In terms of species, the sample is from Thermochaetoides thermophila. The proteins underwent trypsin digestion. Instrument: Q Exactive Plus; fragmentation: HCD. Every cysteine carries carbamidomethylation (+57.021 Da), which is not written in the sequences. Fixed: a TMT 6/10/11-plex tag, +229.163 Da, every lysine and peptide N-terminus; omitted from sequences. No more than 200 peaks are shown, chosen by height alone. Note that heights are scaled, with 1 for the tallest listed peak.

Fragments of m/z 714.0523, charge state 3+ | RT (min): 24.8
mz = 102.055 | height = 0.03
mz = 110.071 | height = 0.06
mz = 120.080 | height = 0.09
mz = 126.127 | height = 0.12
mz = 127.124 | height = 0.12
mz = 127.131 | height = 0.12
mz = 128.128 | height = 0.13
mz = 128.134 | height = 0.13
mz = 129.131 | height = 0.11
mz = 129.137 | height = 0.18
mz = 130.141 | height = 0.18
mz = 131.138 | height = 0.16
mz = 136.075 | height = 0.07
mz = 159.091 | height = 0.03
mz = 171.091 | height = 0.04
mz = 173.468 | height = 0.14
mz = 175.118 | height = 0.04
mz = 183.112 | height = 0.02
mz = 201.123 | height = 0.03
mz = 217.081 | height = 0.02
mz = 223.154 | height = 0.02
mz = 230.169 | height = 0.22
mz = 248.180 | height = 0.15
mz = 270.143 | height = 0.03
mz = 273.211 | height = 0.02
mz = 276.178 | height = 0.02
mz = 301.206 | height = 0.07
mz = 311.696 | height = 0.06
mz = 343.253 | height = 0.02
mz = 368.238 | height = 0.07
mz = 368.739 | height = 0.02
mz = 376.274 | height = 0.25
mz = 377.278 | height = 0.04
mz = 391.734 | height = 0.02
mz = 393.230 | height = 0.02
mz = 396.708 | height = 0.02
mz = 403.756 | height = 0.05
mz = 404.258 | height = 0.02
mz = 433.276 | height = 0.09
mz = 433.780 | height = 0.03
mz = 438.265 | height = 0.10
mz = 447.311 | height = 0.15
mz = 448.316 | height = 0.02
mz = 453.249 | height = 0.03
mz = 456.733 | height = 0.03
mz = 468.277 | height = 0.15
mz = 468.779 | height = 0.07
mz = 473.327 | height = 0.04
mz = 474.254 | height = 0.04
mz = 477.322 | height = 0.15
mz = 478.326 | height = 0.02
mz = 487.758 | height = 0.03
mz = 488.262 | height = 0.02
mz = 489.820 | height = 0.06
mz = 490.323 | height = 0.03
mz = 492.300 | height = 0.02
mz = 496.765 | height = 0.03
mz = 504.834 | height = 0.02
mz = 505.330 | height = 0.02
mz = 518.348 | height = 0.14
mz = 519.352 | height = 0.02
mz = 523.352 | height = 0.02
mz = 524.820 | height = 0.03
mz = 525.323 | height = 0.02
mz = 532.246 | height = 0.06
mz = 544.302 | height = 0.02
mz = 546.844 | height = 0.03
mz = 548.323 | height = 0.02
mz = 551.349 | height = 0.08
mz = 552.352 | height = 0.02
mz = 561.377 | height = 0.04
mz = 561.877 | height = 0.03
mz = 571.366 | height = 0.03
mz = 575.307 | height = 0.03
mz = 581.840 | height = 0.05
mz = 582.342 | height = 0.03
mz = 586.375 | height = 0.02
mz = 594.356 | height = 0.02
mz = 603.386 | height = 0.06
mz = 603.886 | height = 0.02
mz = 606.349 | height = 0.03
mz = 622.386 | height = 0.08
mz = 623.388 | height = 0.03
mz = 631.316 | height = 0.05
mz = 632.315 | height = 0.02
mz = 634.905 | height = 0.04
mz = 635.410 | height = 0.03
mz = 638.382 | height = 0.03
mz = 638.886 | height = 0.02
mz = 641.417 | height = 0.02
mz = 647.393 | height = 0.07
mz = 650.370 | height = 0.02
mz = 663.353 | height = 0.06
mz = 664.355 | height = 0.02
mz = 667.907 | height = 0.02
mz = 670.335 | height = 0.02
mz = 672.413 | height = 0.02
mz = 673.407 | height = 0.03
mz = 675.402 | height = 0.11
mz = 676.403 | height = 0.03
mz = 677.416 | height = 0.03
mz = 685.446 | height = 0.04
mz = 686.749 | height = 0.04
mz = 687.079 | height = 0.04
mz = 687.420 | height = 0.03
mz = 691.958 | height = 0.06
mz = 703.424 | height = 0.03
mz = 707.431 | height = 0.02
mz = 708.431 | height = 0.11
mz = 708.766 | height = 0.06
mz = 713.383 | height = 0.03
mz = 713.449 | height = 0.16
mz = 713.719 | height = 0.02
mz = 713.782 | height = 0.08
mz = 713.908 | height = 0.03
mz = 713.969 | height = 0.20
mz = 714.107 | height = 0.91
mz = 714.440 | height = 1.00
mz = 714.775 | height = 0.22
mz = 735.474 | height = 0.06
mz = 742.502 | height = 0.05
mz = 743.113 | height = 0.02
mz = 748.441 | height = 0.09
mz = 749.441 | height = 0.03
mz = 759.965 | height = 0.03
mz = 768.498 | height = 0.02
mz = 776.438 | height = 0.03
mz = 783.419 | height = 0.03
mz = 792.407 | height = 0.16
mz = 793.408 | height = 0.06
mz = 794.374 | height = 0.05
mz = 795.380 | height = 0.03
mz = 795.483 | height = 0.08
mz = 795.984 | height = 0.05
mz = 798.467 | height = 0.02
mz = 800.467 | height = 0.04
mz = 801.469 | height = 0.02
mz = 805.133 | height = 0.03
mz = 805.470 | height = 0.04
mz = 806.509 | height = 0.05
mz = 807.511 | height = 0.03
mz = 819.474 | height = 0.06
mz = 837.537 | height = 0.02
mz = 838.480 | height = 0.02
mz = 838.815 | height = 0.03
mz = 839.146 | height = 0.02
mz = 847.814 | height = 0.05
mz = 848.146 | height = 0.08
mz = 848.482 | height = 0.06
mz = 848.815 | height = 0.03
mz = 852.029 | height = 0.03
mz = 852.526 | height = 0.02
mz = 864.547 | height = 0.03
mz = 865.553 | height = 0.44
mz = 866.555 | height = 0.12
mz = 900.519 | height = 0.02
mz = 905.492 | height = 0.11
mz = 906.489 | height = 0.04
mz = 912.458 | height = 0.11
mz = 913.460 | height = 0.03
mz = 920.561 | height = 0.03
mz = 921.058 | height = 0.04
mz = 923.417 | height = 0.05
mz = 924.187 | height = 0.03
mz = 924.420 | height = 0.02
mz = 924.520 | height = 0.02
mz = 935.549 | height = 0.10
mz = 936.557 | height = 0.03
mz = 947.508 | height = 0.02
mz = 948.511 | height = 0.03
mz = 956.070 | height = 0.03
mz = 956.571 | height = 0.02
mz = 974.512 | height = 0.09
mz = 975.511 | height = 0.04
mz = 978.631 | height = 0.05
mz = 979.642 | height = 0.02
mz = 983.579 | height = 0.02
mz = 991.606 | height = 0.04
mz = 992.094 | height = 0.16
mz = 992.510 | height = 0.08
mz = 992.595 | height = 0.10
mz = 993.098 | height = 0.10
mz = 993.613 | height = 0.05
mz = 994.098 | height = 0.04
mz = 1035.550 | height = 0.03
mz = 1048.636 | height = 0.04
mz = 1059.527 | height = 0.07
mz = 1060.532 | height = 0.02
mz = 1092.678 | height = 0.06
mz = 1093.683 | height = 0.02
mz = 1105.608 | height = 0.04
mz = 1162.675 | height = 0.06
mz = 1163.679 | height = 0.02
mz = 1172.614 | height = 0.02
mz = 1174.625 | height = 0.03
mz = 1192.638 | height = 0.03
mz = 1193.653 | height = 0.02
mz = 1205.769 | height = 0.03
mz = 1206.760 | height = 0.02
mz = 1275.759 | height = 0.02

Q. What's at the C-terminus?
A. Lysine, K.

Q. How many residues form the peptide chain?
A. 16 amino acid residues.

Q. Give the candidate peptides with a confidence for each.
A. YVNGELSLSEATEAAK
Confidence: 99%
Other candidates: none close

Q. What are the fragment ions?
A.
y1: 376.274
y2: 447.311
y3: 518.348
y4: 647.393
y5: 748.441
y6: 819.474
y7: 948.511
y8: 1035.550
b1: 393.230
b2: 492.300
b3: 606.349
b5: 792.407
b6: 905.492
b7: 992.510
b8: 1105.608
b9: 1192.638
b7-H2O: 974.512
b9-H2O: 1174.625
immonium E: 102.055
immonium Y: 136.075
cleaved tag: 230.169
reporter: 126.127
reporter: 127.124
reporter: 127.131
reporter: 128.128
reporter: 128.134
reporter: 129.131
reporter: 129.137
reporter: 130.141
reporter: 131.138
y1 isotope: 377.278
y2 isotope: 448.316
y3 isotope: 519.352
y5 isotope: 749.441
b5 isotope: 793.408
b6 isotope: 906.489
b7-H2O isotope: 975.511

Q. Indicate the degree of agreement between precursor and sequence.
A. That is an error of -5.3 ppm, since the calculated m/z is 714.0561.

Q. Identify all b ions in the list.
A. b1, b2, b3, b5, b6, b7, b8 and b9.